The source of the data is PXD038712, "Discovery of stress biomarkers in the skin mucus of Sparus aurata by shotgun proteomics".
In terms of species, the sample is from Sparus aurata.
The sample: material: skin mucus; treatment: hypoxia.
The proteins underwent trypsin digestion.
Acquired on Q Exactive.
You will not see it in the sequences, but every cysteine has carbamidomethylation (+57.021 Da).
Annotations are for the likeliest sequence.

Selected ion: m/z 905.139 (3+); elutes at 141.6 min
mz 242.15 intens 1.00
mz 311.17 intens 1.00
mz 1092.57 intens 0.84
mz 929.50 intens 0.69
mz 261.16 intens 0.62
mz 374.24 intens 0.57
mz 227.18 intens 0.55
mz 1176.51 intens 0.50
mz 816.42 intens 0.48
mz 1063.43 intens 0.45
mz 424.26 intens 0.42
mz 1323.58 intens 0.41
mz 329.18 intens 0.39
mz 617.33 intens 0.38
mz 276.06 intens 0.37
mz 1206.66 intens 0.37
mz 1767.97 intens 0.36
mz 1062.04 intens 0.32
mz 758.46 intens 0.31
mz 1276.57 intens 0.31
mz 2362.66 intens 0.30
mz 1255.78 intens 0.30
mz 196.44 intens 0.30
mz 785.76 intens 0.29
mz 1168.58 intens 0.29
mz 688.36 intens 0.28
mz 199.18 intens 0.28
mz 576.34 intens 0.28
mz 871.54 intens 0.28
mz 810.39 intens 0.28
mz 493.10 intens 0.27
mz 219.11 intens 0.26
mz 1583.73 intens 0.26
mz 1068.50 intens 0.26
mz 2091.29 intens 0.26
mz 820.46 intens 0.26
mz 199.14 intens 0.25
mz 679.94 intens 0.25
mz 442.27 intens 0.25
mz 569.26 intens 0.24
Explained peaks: 242.15 [b2], 311.17 [b3-H2O], 1092.57 [y9], 929.50 [y8], 261.16 [y2], 374.24 [y3], 816.42 [y7], 424.26 [b4-H2O], 329.18 [b3], 617.33 [y5], 688.36 [y6], 442.27 [b4], 569.26 [int PEVNE]
Ranking:
1) LQSIPEVNEQLEQLYLQANEINK [90%]
Source protein: Lumican (LUM, A0A671VMD3)
Organism: Sparus aurata